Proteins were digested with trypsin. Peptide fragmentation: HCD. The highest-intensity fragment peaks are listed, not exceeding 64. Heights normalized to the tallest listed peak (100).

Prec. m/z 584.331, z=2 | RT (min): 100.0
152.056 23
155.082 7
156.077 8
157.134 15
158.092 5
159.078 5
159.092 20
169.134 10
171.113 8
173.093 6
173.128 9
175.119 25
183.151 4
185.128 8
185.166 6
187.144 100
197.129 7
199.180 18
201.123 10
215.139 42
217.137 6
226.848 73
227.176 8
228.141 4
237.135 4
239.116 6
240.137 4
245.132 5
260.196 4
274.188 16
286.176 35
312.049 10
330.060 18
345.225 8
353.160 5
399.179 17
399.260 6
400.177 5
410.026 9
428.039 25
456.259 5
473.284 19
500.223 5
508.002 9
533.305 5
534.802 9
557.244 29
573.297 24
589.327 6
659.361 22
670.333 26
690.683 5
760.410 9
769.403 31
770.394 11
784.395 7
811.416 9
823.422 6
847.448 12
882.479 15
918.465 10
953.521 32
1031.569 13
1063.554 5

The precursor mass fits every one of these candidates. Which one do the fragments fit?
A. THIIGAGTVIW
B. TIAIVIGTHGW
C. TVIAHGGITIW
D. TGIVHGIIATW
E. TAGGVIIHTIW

B
A count of matched b and y ions gives 1 for A, 10 for B, 2 for C, 1 for D and 1 for E.

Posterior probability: 99%
What each peak is: 399.179 is y3 +HGW | 500.223 is y4 +T | 557.244 is y5 +G | 670.333 is y6 +I | 769.403 is y7 +V | 882.479 is y8 +I | 953.521 is y9 +A | 215.139 is b2 +TI | 286.176 is b3 +A | 399.260 is b4 +I | 197.129 is b2-H2O | 473.284 is b10-H2O^2 | 187.144 is a2 | 157.134 is int. IA-CO | 159.078 is int. GT | 171.113 is int. IG | 185.128 is int. IA | 159.092 is imm W